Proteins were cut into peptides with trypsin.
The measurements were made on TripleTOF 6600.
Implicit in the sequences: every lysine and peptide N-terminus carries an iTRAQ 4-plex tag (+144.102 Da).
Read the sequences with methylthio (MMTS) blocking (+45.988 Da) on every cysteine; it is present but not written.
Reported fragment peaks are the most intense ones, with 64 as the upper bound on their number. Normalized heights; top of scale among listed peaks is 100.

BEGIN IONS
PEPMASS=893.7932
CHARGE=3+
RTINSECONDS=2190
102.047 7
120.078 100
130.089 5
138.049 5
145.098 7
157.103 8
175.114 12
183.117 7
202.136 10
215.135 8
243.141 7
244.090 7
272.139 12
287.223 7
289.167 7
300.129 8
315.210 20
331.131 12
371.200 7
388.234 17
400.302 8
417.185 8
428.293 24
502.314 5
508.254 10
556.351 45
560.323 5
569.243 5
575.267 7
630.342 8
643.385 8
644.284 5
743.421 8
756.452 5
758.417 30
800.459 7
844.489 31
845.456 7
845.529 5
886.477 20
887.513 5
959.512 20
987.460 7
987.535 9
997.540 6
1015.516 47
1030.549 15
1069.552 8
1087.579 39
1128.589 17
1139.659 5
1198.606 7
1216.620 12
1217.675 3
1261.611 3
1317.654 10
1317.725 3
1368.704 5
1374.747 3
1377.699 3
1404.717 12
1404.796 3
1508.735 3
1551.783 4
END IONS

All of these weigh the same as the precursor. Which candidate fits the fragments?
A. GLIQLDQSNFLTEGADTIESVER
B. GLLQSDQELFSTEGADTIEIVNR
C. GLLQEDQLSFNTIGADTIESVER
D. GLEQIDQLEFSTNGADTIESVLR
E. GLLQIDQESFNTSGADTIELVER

Candidate B.

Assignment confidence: 99%
Peak assignments:
m/z 175.114: y_1+
m/z 289.167: y_2+
m/z 388.234: y_3+
m/z 630.342: y_5+
m/z 743.421: y_6+
m/z 844.489: y_7+
m/z 959.512: y_8+
m/z 1030.549: y_9+
m/z 1087.579: y_10+
m/z 1216.620: y_11+
m/z 1317.654: y_12+
m/z 1404.717: y_13+
m/z 1551.783: y_14+
m/z 202.136: b_1+
m/z 315.210: b_2+
m/z 428.293: b_3+
m/z 556.351: b_4+
m/z 643.385: b_5+
m/z 758.417: b_6+
m/z 886.477: b_7+
m/z 1015.516: b_8+
m/z 1128.589: b_9+
m/z 272.139: y_2-NH3+
m/z 371.200: y_3-NH3+
m/z 1069.552: y_10-H2O+
m/z 1198.606: y_11-H2O+
m/z 997.540: b_8-H2O+
m/z 287.223: a_2+
m/z 400.302: a_3+
m/z 215.135: internal TI
m/z 244.090: internal DQ